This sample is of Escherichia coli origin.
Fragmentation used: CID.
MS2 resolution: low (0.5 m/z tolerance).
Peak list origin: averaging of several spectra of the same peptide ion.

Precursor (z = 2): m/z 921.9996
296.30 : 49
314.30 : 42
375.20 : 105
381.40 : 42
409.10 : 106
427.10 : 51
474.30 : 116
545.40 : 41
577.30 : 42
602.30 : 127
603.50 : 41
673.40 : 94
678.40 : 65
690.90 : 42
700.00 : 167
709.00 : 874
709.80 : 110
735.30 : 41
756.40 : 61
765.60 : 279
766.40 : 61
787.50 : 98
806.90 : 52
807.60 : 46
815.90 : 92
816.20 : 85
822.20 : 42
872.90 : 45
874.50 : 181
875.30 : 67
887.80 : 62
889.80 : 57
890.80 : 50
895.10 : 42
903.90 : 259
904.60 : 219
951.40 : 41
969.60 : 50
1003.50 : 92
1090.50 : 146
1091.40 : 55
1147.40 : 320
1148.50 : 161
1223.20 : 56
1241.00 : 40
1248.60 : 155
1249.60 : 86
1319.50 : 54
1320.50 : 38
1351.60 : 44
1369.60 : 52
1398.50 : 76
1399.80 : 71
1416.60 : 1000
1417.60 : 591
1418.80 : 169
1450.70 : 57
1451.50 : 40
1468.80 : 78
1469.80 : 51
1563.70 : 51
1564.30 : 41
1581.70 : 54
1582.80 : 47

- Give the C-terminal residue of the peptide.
  The residue is arginine (R).

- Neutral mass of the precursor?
  The calculation (m/z − 1.00728) × 2 returns 1841.985 Da.

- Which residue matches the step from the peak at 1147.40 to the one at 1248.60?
  Delta = 101.20; match: threonine (T) (residue mass 101.05).

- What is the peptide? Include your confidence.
  #1 VLTLPATGSESNAGAVISR (99%)

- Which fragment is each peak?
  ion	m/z
b3-H2O	296.30
b3	314.30
y3	375.20
y4	474.30
y5	545.40
b6-H2O	577.30
y6	602.30
y7	673.40
b7-H2O	678.40
y15-H2O^2+	700.00
y15^2+	709.00
y16-H2O^2+	756.40
y16^2+	765.60
y8	787.50
y17-H2O^2+	806.90
y17^2+	815.90
y9	874.50
b10-H2O	951.40
b10	969.60
y10	1003.50
y11	1090.50
y11 M+1	1091.40
y12	1147.40
y12 M+1	1148.50
y13	1248.60
y13 M+1	1249.60
y14	1319.50
y14 M+1	1320.50
b15-H2O	1351.60
b15	1369.60
y15	1416.60
y15 M+1	1417.60
b16-H2O	1450.70
b16-H2O M+1	1451.50
b16	1468.80
b16 M+1	1469.80
b17	1581.70
b17 M+1	1582.80

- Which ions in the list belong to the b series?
  b3, b10, b15, b16 and b17.

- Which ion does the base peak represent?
  Peak at m/z 1416.60, assigned y15: the last 15 residues (PATGSESNAGAVISR), charge 1+.

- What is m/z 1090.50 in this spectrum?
  m/z 1090.50 = y11; the last 11 residues (SESNAGAVISR), charge 1+.

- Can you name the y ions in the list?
  y3, y4, y5, y6, y7, y8, y9, y10, y11, y12, y13, y14, y15, y16 and y17.